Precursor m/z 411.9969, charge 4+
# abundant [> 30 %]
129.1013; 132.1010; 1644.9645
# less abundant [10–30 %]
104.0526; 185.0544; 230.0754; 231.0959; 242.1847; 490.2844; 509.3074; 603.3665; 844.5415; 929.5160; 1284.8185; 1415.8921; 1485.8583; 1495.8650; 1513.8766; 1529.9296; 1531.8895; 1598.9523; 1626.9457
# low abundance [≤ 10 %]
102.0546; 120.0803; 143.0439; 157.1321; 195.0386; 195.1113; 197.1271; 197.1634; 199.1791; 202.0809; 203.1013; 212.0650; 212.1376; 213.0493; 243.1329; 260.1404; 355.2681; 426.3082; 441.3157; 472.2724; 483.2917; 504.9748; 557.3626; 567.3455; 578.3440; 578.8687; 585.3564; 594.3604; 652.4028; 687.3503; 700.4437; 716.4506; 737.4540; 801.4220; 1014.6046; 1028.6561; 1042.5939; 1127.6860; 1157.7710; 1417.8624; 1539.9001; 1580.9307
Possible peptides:
#1 DNMKKALKLLKTEL (confidence 99%)
Elemental formula: C73H133N19O21S | Theoretical neutral mass: 1643.9644 Da | Error: -3.6 ppm | Intensity explained: 46% | Backbone bonds with an ion: 8 of 13 | Protein's organism: Mus musculus | Residues the ladder does not order: M3-K5, A6-L7, K11-E13
Labelled peaks: 102.0546 [imm. E] | 104.0526 [imm. M] | 132.1010 [y1] | 202.0809 [a2] | 212.0650 [b2-18] | 213.0493 [b2-17] | 230.0754 [b2] | 243.1329 [y2-18] | 355.2681 [int(LKL)] | 441.3157 [int(KKAL)] | 472.2724 [y4-18] | 490.2844 [y4] | 578.3440 [b10^2] | 585.3564 [y5-18] | 603.3665 [y5] | 716.4506 [y6] | 801.4220 [b7] | 844.5415 [y7] | 929.5160 [b8] | 1014.6046 [a9] | 1028.6561 [y9] | 1042.5939 [b9] | 1415.8921 [y12] | 1495.8650 [b13-18] | 1513.8766 [b13] | 1529.9296 [y13] | 1644.9645 [parent]

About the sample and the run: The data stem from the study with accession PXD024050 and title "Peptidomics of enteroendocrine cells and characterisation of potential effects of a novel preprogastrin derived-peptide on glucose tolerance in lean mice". In terms of species, the sample is from Mus musculus. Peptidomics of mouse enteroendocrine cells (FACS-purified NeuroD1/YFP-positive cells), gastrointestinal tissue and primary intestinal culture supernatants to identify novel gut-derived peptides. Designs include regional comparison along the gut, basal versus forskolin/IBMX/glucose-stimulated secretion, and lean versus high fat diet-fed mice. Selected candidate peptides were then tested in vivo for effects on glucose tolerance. Note that the peptides were measured with no protease digestion. Instrument: Q Exactive.